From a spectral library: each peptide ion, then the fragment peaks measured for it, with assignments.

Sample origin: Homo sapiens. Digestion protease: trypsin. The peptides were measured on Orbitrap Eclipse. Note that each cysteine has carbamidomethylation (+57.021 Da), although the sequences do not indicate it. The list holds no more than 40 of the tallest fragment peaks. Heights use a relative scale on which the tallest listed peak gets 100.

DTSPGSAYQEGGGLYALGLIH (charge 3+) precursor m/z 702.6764
156.077	37	y1
181.540	20	?
189.087	11	a2
199.071	22	b2-H2O
217.082	11	b2
269.161	21	y2
286.103	41	b3-H2O
379.197	11	?
380.168	15	?
393.729	17	y7^2+
397.208	16	?
439.266	68	y4
505.315	11	?
552.350	52	y5
575.330	17	?
590.304	61	?
592.356	31	?
598.247	12	b7-H2O
602.285	13	?
616.257	15	b7
623.387	74	y6
675.393	22	?
685.378	13	?
686.362	38	?
733.315	13	?
779.320	11	b8
786.450	100	y7
899.534	10	y8
901.956	42	y18^2+
902.458	54	y18^2+ isotope
945.473	11	y19^2+
956.555	10	y9
1009.622	51	?
1013.577	13	y10
1017.463	13	?
1070.598	27	y11
1189.474	10	b13-H2O
1199.641	17	y12
1207.485	39	b13
1320.569	26	b14
Estimated confidence: 99%